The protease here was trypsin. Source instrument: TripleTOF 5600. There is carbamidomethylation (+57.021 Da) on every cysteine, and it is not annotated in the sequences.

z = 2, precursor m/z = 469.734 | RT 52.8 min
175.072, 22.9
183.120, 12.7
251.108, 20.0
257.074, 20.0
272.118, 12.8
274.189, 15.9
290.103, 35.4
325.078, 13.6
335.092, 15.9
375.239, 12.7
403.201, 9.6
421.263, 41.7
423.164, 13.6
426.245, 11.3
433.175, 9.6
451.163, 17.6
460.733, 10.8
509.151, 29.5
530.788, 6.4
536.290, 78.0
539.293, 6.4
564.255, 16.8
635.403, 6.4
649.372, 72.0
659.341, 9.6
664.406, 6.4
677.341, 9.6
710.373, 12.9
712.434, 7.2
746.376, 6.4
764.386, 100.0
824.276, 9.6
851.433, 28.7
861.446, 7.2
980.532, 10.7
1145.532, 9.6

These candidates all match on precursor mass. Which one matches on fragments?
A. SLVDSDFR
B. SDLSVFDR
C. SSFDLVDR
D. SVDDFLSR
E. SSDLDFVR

The answer is E, SSDLDFVR.

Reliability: 99%
Peaks accounted for: 175.07 is b2; 274.19 is y2; 290.10 is b3; 421.26 is y3; 460.73 is p-H2O²⁺; 536.29 is y4; 649.37 is y5; 746.38 is y6-H2O; 764.39 is y6; 851.43 is y7